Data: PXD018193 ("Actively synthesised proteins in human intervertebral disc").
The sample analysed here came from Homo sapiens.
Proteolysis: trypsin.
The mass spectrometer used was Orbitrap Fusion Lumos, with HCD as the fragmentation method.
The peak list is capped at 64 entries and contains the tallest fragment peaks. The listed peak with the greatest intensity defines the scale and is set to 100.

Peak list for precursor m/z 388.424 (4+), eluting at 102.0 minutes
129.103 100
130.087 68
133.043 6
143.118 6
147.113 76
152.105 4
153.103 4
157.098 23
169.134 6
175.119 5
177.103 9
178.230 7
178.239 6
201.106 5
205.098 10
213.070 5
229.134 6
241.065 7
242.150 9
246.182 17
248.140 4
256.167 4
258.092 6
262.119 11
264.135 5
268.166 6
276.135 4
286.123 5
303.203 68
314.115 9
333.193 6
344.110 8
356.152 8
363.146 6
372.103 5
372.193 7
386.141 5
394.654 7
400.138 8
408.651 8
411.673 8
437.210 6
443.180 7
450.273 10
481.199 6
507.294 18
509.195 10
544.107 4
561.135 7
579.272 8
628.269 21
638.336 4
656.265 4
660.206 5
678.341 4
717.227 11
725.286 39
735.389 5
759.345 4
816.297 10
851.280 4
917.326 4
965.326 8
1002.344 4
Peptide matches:
- VGVNDFC[Carbamidomethyl]PMGFGVK and an aluminium ion in place of three protons (+23.958 Da), position not fixed by the fragments [90%]
From protein: Biglycan (BGN, P21810); Residues: 315-328
Labelled peaks: a2 (129.103), y1 (147.113), y3 (303.203), y1-17 (130.087), b2 (157.098), a6 (628.269), y5 (507.294), y2 (246.182), internal GFG (262.119), internal GF (205.098), b7 (816.297), y4 (450.273), b5 (509.195), internal GF-28 (177.103), internal ND[Cation:Al]FC[Carbamidomethyl] (561.135), a5 (481.199), internal C[Carbamidomethyl]P (258.092), C(cam) immonium (133.043), y7 (735.389), internal PMG (286.123), y3^2 (152.105), b6 (656.265), y6 (638.336), b3 (256.167)